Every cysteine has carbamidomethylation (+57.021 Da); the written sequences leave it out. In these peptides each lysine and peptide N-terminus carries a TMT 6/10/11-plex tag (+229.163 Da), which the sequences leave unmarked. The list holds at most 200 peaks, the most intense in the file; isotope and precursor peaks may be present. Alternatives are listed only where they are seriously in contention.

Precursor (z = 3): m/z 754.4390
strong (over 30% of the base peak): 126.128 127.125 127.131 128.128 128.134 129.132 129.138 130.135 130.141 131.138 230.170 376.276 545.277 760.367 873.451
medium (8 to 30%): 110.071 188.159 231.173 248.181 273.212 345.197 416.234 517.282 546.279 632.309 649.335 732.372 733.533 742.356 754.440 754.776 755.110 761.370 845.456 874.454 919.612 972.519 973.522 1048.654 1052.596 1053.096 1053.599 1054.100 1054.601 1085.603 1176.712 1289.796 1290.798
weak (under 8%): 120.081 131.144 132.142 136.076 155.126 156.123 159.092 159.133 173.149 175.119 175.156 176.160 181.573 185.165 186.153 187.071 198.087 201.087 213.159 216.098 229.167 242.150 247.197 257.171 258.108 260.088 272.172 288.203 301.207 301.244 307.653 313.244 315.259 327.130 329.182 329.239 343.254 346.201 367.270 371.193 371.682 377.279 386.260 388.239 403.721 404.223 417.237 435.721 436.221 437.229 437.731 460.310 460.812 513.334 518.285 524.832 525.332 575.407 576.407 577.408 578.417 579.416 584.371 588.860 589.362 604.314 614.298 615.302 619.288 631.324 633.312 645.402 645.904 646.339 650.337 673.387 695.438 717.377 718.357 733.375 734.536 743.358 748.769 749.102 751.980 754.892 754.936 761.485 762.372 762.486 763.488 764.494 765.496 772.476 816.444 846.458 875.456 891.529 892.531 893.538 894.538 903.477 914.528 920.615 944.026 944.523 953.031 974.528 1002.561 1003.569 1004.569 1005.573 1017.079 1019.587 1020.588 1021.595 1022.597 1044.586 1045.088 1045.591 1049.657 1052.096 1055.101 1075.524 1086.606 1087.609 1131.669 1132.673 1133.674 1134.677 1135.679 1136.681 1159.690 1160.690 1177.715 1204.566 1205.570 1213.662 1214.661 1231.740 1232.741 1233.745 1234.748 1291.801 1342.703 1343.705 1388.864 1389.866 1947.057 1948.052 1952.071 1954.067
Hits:
#1 DAESQLVLQEWKK, probability 99%
PTMs: only the fixed ones | Monoisotopic mass: 2260.3036 Da | Intensity explained: 78% | Precursor neutral mass: 2260.295 Da
What each peak is: 126.128 -> reporter ion, 127.125 -> reporter ion, 127.131 -> reporter ion, 128.128 -> reporter ion, 128.134 -> reporter ion, 129.132 -> reporter ion, 129.138 -> reporter ion, 130.135 -> reporter ion, 130.141 -> reporter ion, 131.138 -> reporter ion, 131.144 -> reporter ion, 132.142 -> reporter ion 13C, 159.092 -> imm. W, 185.165 -> internal LV-CO, 198.087 -> internal SQ-H2O, 201.087 -> internal AE, 213.159 -> internal LV, 216.098 -> internal SQ, 230.170 -> whole tag, 231.173 -> whole tag 13C, 242.150 -> internal QL, 258.108 -> internal QE, 329.182 -> internal SQL, 345.197 -> b1, 346.201 -> b1 13C, 367.270 -> y2 2+, 371.193 -> internal LQE, 376.276 -> y1, 377.279 -> y1 13C, 388.239 -> a2, 416.234 -> b2, 417.237 -> b2 13C, 460.310 -> y3 2+, 460.812 -> y3 2+ 13C, 517.282 -> a3, 518.285 -> a3 13C, 524.832 -> y4 2+, 525.332 -> y4 2+ 13C, 545.277 -> b3, 546.279 -> b3 13C, 588.860 -> y5 2+, 589.362 -> y5 2+ 13C, 604.314 -> a4, 614.298 -> b4-H2O, 615.302 -> b4-H2O 13C, 632.309 -> b4, 633.312 -> b4 13C, 645.402 -> y6 2+, 645.904 -> y6 2+ 13C, 673.387 -> internal EWK, 732.372 -> a5, 733.375 -> a5 13C, 733.533 -> y2, 734.536 -> y2 13C, 742.356 -> b5-H2O, 743.358 -> b5-H2O 13C, 748.769 -> prec-NH3 3+, 749.102 -> prec-NH3 3+ 13C, 754.440 -> prec 3+, 754.776 -> prec 3+ 13C, 755.110 -> prec 3+ 13C2, 760.367 -> b5, 761.370 -> b5 13C, 762.372 -> b5 13C2, 845.456 -> a6, 846.458 -> a6 13C, 873.451 -> b6, 874.454 -> b6 13C, 875.456 -> b6 13C2, 919.612 -> y3, 920.615 -> y3 13C, 944.523 -> a7, 972.519 -> b7, 973.522 -> b7 13C, 974.528 -> b7 13C2, 1048.654 -> y4, 1049.657 -> y4 13C, 1085.603 -> b8, 1086.606 -> b8 13C, 1087.609 -> b8 13C2, 1159.690 -> y5-NH3, 1160.690 -> y5-NH3 13C, 1176.712 -> y5, 1177.715 -> y5 13C, 1213.662 -> b9, 1214.661 -> b9 13C, 1289.796 -> y6, 1290.798 -> y6 13C, 1291.801 -> y6 13C2, 1342.703 -> b10, 1343.705 -> b10 13C, 1388.864 -> y7, 1389.866 -> y7 13C

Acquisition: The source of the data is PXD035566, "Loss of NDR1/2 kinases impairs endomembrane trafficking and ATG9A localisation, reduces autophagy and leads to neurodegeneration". The sample originates from Mus musculus. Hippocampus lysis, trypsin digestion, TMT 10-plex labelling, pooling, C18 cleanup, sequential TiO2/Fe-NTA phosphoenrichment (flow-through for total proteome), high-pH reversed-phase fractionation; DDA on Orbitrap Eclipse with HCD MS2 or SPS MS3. Proteolytic enzyme: trypsin. Spectra from Orbitrap Eclipse, fragmentation method HCD.